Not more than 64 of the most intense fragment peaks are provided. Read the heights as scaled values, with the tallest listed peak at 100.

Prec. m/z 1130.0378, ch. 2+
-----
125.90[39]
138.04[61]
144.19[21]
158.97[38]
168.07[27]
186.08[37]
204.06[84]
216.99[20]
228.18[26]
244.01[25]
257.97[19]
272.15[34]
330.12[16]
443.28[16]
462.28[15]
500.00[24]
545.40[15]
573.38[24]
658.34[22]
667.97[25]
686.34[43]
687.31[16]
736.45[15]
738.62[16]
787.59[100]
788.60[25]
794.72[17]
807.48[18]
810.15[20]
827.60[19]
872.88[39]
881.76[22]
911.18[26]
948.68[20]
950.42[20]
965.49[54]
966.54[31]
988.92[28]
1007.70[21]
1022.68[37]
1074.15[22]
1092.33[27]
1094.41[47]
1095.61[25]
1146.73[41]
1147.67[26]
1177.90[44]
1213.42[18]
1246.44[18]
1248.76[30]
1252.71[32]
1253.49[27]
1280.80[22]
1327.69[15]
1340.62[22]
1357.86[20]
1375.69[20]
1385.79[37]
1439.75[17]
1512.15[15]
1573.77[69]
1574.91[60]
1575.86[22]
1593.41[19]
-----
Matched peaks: 787.59 (y15^2), 1573.77 (y15), 1574.91 (y15 isotope), 965.49 (y18^2), 1094.41 (b10), 686.34 (b6), 872.88 (y17^2), 158.97 (immonium W), 1252.71 (y12), 573.38 (b5), 658.34 (a6), 1007.70 (b9), 216.99 (b2), 807.48 (y7), 330.12 (b3), 687.31 (b6 isotope), 443.28 (y3-H2O), 736.45 (y6), 545.40 (a5 or y4-NH3)
Proposed peptide: SELWGLPSHSESAAASSTWQK, near certain
PTMs: none
Molecular formula: C99H147N27O34
Precursor mass error: +0.3 ppm
Matched intensity: 35%
Backbone bonds with an ion: 9 of 20
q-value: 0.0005
Neutral mass: 2258.061 Da

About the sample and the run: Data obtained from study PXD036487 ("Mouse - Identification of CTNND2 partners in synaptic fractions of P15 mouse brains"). The analysed material came from Mus musculus. Sample details: strain: Swiss; material: brain synaptic membrane fraction; time: postnatal day 15. Proteolytic enzyme: trypsin. MS2 spectra: HCD, acquired on Orbitrap Fusion. MS2 resolution: low (0.5 m/z tolerance).